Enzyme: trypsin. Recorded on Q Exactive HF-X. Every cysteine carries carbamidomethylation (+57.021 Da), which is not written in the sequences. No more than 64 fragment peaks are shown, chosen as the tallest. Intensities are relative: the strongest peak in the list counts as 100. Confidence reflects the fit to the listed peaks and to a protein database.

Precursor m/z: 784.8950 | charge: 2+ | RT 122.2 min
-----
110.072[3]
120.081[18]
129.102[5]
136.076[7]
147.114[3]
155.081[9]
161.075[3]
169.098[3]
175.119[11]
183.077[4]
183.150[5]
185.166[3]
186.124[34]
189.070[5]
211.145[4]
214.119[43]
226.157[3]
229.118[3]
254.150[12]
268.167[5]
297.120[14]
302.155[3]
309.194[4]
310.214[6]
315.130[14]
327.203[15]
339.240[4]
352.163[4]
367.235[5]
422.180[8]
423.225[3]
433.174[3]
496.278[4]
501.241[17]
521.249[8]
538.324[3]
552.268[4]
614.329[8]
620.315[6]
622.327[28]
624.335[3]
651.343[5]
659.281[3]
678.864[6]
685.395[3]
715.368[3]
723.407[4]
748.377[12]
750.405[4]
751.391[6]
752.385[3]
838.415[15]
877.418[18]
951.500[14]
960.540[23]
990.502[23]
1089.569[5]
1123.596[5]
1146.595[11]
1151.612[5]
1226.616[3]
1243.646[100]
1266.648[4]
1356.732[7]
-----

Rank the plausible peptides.
EANMYPIVVEFEK (90%)

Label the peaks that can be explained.
imm(F) (120.081), y1-H2O (129.102), imm(Y) (136.076), y1 (147.114), b2-H2O (183.077), b3-H2O (297.120), b3 (315.130), y3 (423.225), y4 (552.268), y5 (651.343), y6 (750.405), y8 (960.540), y9 (1123.596)
Looks chimeric with: NVLPGVLEQVVSCR [z=2] - y1 (175.119), b2 (214.119), b3 (327.203), y3 (422.180), y4 (521.249), y6 (748.377), y7 (877.418), y8 (990.502), y9 (1089.569), y10 (1146.595), y11 (1243.646), y12 (1356.732)